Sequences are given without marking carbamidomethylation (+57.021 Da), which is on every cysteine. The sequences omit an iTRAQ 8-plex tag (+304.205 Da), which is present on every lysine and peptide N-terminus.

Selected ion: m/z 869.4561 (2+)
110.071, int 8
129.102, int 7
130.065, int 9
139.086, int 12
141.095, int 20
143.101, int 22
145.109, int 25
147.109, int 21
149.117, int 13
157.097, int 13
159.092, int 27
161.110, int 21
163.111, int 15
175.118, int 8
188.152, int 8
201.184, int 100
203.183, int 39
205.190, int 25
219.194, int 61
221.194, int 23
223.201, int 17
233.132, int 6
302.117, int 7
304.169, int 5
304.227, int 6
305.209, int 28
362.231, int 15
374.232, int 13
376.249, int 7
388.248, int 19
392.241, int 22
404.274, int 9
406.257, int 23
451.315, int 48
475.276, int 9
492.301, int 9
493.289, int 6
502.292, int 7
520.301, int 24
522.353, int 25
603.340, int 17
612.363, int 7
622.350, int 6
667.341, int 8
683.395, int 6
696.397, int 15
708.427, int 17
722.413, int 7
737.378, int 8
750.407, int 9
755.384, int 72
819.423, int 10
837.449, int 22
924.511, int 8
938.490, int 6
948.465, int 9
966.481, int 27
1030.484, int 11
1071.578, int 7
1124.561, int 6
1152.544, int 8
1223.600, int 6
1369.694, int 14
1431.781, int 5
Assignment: TNM(+15.99)FSEWAK
Reliability: very strong
Mods: oxidation on M3; Mass error: -2.3 ppm; Matched intensity: 27%; Bond coverage: 7 of 8; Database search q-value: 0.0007; Precursor neutral mass: 1736.898 Da; Residues the ladder does not order: S5-E6
Explained peaks:
mz,ion
159.09,immonium W
305.21,intact tag
406.26,b1
451.32,y1
492.30,a2
502.29,b2-H2O
520.30,b2
522.35,y2
603.34,b3-CH4SO
667.34,b3
708.43,y3
750.41,b4-CH4SO
924.51,y5
966.48,b6-CH4SO
1030.48,b6
1071.58,y6
1223.60,b8-CH4SO

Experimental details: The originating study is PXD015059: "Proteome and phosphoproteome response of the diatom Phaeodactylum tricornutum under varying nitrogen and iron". The sample originates from Phaeodactylum tricornutum. The sample: material: cells. Proteolysis: trypsin. Spectra from LTQ Orbitrap Velos.